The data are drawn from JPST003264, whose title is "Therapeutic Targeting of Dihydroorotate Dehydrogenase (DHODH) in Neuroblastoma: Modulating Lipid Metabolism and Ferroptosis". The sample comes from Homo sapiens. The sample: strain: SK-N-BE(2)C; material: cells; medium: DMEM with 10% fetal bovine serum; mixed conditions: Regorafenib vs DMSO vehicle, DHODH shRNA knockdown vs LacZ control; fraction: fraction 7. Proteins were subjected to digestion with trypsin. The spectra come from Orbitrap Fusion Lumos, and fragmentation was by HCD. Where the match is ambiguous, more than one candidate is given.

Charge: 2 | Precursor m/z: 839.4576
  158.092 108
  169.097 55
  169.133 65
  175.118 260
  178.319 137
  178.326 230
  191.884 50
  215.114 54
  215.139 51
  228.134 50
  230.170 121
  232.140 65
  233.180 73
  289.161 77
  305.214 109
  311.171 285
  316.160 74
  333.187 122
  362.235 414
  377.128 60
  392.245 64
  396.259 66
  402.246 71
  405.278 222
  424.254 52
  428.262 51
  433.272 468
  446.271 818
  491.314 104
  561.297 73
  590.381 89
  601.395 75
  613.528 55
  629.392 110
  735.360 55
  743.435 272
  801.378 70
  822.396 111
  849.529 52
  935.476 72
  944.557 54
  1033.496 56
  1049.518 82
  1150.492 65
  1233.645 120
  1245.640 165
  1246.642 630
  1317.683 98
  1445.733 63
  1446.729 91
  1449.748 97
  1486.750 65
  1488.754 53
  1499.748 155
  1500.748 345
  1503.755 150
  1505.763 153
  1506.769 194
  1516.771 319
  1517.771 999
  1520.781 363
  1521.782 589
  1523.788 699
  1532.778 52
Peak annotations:
y1+ +R: 175.118
y2+ +G: 232.140
y3+ +T: 333.187
y4+ +L: 446.271
y5+ +D: 561.297
y7+ +SS: 735.360
y8+ +S: 822.396
y9+ +I: 935.476
y10+ +N: 1049.518
y12+ +PV: 1245.640
b1+ +[TMTpro]-G: 362.235
b2+ +A: 433.272
b4+ +PV: 629.392
b5+ +N: 743.435
y1-NH3+: 158.092
y2-NH3+: 215.114
y3-NH3+: 316.160
y4-H2O+: 428.262
a2+: 405.278
a4+: 601.395
internal PVN: 311.171
internal SSSD: 377.128
internal PVNI: 424.254
intact tag: 305.214
Putative peptide: [TMTpro]-GAPVNISSSDLTGR
Assignment confidence: 0.99
Modifications: a TMTpro tag on the N-terminus; Formula: C64[13C]7H121N19[15N]2O25; Calculated monoisotopic mass: 1676.9018 Da; Precursor mass error: -0.7 ppm; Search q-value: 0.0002; From protein: Casein kinase I isoform delta (CSNK1D, P48730); Location: 376-389; Taxon: Homo sapiens